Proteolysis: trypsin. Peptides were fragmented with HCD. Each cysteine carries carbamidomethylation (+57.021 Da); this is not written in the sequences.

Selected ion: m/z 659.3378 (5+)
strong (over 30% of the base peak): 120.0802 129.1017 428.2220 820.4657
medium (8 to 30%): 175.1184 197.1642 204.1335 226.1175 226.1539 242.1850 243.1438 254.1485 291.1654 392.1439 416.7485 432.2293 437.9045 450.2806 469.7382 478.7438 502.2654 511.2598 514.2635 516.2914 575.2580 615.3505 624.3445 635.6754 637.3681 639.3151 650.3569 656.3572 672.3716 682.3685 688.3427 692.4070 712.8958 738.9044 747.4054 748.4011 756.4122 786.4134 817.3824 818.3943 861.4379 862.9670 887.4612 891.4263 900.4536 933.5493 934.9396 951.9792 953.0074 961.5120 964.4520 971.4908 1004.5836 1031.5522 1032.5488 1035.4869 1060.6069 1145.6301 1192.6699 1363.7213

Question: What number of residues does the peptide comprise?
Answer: Its length is 28 residues.

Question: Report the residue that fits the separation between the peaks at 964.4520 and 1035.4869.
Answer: A difference of 71.0349 is observed; it matches alanine (A), residue mass 71.0371.

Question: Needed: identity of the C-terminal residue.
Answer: It is lysine (K).

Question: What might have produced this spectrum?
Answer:
#1 KIKVDEFVTHNLSFDEINKAFELM(+15.99)HSGK (prob. 99%)

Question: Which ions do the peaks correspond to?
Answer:
* 120.08 = Imm-F
* 129.10 = y1-H2O
* 204.13 = y2
* 242.19 = b2
* 291.17 = y3
* 392.14 = int. DEF
* 428.22 = y4
* 437.90 = b11 3+
* 511.26 = y5-CH4SO
* 575.26 = y5
* 624.34 = y6-CH4SO
* 639.32 = y11 2+
* 656.36 = b11 2+
* 688.34 = y6
* 712.90 = b12 2+
* 747.41 = b13-H2O 2+
* 756.41 = b13 2+
* 817.38 = y7
* 887.46 = b15 2+
* 891.43 = y15 2+
* 900.45 = y8-CH4SO
* 934.94 = y16 2+
* 951.98 = b16 2+
* 964.45 = y8
* 971.49 = y9-CH4SO
* 1035.49 = y9
* 1060.61 = b9

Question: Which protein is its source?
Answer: Alcohol dehydrogenase class-3 (ADH5, P11766), residues 339 to 366.

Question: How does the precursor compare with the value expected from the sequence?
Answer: Calculated m/z 659.3392 implies an error of -2.2 ppm.

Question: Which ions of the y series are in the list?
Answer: y2, y3, y4, y5, y6, y7, y8, y9, y11, y15 and y16.